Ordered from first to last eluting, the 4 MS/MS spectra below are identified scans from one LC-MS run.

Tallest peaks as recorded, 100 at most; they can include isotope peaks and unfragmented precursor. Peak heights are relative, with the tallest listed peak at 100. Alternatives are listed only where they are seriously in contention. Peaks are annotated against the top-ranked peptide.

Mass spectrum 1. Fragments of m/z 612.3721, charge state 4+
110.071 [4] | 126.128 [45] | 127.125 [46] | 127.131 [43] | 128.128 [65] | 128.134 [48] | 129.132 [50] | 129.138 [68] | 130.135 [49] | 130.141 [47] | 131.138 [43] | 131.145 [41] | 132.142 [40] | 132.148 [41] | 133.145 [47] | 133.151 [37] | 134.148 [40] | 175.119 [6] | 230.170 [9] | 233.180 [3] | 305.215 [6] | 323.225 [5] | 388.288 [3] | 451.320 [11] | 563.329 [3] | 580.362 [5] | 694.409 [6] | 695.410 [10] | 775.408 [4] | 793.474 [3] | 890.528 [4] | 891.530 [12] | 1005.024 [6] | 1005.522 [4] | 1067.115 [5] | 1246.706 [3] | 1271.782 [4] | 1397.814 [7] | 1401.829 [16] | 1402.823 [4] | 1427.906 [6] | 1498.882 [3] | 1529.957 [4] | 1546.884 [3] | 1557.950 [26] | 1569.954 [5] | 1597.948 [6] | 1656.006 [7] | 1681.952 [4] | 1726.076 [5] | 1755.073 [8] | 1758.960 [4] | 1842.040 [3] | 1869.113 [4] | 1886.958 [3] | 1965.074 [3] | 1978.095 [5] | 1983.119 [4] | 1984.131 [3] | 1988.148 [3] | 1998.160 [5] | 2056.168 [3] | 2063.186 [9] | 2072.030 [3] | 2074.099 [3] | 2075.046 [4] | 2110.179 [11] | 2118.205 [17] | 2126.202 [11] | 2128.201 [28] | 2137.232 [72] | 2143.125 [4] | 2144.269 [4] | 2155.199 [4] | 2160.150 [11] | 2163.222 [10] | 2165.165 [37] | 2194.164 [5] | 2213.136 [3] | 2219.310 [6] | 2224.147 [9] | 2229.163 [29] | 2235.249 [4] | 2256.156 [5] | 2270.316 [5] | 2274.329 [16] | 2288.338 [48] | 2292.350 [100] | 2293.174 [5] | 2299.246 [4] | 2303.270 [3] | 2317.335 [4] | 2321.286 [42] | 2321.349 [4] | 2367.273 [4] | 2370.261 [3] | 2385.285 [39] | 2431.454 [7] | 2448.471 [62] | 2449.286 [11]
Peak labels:
451.320	y1 +K(tmtpro)
580.362	y2 +E
694.409	y3 +N
793.474	y4 +V
890.528	y5 +P
1427.906	b4
305.215	intact tag
126.128	reporter ion
127.125	reporter ion
127.131	reporter ion
128.128	reporter ion
128.134	reporter ion
129.132	reporter ion
129.138	reporter ion
130.135	reporter ion
130.141	reporter ion
131.138	reporter ion
131.145	reporter ion
132.142	reporter ion
132.148	reporter ion
133.145	reporter ion
133.151	reporter ion
134.148	reporter ion
Candidates:
1. (tmtpro)-K(tmtpro)EK(tmtpro)EEPVNEK(tmtpro)	probable

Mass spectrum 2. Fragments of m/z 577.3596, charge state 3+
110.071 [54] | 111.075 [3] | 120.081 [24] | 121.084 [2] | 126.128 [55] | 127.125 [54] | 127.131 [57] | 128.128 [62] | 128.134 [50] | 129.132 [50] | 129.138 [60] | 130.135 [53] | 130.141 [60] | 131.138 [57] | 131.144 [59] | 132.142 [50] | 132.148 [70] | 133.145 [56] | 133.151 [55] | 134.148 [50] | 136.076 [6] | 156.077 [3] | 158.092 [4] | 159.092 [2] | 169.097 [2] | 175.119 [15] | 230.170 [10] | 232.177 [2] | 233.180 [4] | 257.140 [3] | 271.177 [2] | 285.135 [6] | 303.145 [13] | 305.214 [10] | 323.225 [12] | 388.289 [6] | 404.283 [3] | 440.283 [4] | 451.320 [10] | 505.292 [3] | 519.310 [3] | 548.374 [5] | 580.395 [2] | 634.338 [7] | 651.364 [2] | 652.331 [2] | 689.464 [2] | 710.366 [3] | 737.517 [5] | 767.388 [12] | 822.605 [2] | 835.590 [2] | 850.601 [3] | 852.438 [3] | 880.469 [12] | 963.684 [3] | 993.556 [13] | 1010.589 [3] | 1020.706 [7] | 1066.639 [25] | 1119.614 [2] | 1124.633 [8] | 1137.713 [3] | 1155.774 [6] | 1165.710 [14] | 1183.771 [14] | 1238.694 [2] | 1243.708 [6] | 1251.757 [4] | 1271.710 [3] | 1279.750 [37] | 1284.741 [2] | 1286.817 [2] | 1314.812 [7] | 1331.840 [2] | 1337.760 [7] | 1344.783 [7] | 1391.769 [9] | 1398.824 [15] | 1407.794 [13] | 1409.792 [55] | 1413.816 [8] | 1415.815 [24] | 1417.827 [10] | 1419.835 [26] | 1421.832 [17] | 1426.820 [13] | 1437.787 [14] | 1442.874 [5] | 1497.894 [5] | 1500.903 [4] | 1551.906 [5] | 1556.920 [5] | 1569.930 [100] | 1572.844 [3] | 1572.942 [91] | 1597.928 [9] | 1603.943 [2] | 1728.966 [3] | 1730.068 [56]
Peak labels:
175.119	y1 +R
710.366	y5
767.388	y6 +G
880.469	y7 +L
993.556	y8 +I
737.517	b1 +(tmtpro)-K(tmtpro)
850.601	b2 +I
963.684	b3 +L
1020.706	b4 +G
1183.771	b5 +Y
1314.812	b6 +M
1442.874	b7 +Q
158.092	y1-NH3
271.177	y2-NH3
822.605	a2
1155.774	a5
1286.817	a6
1730.068	p
136.076	immonium Y
305.214	intact tag
126.128	reporter ion
127.125	reporter ion
127.131	reporter ion
128.128	reporter ion
128.134	reporter ion
129.132	reporter ion
129.138	reporter ion
130.135	reporter ion
130.141	reporter ion
131.138	reporter ion
131.144	reporter ion
132.142	reporter ion
132.148	reporter ion
133.145	reporter ion
133.151	reporter ion
134.148	reporter ion
Candidates:
1. (tmtpro)-K(tmtpro)ILGYMQLR	probable

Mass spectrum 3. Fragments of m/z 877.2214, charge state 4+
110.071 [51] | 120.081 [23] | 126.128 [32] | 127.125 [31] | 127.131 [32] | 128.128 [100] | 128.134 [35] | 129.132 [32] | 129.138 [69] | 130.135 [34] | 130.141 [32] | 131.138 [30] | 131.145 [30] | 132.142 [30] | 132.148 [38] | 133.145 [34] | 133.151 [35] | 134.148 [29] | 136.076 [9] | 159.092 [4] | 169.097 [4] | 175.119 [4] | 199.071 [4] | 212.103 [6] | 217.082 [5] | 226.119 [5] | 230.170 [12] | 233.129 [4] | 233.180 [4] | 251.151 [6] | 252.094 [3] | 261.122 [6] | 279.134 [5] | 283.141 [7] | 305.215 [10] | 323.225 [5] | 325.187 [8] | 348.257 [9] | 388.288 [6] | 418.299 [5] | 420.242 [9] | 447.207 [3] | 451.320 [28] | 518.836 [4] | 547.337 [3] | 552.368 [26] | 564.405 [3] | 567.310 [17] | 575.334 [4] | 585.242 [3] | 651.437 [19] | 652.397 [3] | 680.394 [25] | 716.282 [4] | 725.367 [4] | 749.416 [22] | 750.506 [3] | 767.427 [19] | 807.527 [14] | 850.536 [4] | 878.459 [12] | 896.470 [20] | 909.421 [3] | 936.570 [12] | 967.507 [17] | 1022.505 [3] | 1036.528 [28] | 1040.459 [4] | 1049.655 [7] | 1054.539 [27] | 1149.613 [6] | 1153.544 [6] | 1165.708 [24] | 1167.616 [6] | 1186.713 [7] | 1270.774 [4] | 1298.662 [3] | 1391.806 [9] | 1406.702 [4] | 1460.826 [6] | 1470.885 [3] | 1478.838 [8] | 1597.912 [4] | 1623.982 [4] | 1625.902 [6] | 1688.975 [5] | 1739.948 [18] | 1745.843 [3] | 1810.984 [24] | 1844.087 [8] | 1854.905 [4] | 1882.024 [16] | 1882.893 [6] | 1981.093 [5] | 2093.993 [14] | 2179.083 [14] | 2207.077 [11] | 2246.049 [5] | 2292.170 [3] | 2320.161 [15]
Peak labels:
451.320	y1 +K(tmtpro)
552.368	y2 +T
651.437	y3 +V
750.506	y4 +V
807.527	y5 +G
936.570	y6 +E
1049.655	y7 +L
1186.713	y8 +H
1623.982	y12
420.242	b1 +(tmtpro)-D
567.310	b2 +F
680.394	b3 +L
767.427	b4 +S
896.470	b5 +E
967.507	b6 +A
1054.539	b7 +S
1167.616	b8 +I
1298.662	b9 +M
1745.843	b13
1882.893	b14 +H
2093.993	b16 +PN
2207.077	b17 +I
2320.161	b18 +I
749.416	b4-H2O
1036.528	b7-H2O
1149.613	b8-H2O
652.397	a3
1854.905	a14
2179.083	a17
2292.170	a18
199.071	int(SE-H2O)
212.103	int(PN)
217.082	int(SE)
251.151	int(IH)
325.187	int(PNI)
575.334	int(PNIIH)
110.071	immonium H
120.081	immonium F
305.215	intact tag
126.128	reporter ion
127.125	reporter ion
127.131	reporter ion
128.128	reporter ion
128.134	reporter ion
129.132	reporter ion
129.138	reporter ion
130.135	reporter ion
130.141	reporter ion
131.138	reporter ion
131.145	reporter ion
132.142	reporter ion
132.148	reporter ion
133.145	reporter ion
133.151	reporter ion
134.148	reporter ion
Candidates:
1. (tmtpro)-DFLSEASIMGQFDHPNIIHLEGVVTK(tmtpro)	secure

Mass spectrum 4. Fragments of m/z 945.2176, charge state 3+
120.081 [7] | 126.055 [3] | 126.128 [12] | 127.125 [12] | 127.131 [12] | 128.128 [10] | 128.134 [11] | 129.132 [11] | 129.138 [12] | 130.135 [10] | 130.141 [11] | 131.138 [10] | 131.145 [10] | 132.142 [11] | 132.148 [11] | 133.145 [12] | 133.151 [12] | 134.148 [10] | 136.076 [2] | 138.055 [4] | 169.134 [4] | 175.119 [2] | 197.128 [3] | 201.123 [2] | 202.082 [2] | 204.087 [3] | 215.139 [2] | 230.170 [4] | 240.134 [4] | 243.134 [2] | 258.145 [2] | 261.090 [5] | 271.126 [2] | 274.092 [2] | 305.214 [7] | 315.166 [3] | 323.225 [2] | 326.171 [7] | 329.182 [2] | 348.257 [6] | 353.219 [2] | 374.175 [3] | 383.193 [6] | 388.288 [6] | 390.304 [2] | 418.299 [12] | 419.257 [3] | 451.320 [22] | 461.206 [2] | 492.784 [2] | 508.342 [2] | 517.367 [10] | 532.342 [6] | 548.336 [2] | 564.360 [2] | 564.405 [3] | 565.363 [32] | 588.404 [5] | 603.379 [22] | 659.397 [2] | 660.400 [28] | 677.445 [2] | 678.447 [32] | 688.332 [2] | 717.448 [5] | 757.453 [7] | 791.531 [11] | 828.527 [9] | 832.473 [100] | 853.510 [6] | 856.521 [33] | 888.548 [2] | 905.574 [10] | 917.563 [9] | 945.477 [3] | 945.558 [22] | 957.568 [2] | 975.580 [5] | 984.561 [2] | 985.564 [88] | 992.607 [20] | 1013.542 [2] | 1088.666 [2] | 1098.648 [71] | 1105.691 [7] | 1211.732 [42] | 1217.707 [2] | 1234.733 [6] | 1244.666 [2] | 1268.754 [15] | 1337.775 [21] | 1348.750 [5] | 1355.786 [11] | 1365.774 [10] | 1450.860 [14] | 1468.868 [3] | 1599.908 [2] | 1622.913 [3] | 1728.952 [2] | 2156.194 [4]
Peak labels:
451.320	y1 +K(tmtpro)
565.363	y2 +N
678.447	y3 +L
791.531	y4 +L
905.574	y5 +N
992.607	y6 +S
1105.691	y7 +I
1234.733	y8 +E
1365.774	y9 +M
1622.913	y12 +GSI
419.257	b1 +(tmtpro)-N
532.342	b2 +L
603.379	b3 +A
660.400	b4 +G
757.453	b5 +P
856.521	b6 +V
985.564	b7 +E
1098.648	b8 +I
1211.732	b9 +I
1268.754	b10 +G
1355.786	b11 +S
1468.868	b12 +I
1599.908	b13 +M
1728.952	b14 +E
2156.194	b18
548.336	y2-NH3
888.548	y5-NH3
975.580	y6-NH3
1088.666	y7-NH3
1217.707	y8-NH3
1348.750	y9-NH3
1337.775	b11-H2O
1450.860	b12-H2O
828.527	a6
957.568	a7
169.134	int(PV-CO)
197.128	int(PV)
201.123	int(SI)
202.082	int(SN)
215.139	int(EI-CO)
240.134	int(IGS-H2O)
243.134	int(EI)
258.145	int(IGS)
261.090	int(ME)
315.166	int(ISN)
326.171	int(PVE)
374.175	int(IME)
383.193	int(GPVE)
461.206	int(SIME)
305.214	intact tag
126.128	reporter ion
127.125	reporter ion
127.131	reporter ion
128.128	reporter ion
128.134	reporter ion
129.132	reporter ion
129.138	reporter ion
130.135	reporter ion
130.141	reporter ion
131.138	reporter ion
131.145	reporter ion
132.142	reporter ion
132.148	reporter ion
133.145	reporter ion
133.151	reporter ion
134.148	reporter ion
Candidates:
1. (tmtpro)-NLAGPVEIIGSIMEISNLLNK(tmtpro)	secure

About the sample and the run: The biological source of the sample is Rattus norvegicus. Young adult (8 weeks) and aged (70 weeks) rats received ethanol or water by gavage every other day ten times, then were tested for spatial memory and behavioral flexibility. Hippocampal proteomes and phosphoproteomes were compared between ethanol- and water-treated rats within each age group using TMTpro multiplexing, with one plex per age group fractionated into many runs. Experimental condition: material: hippocampus; time: young adult (8 weeks old at start); tmt mix: ethanol gavage and water gavage rats; fraction: 5. Proteins were subjected to digestion with trypsin. MS/MS acquired on Q Exactive HF.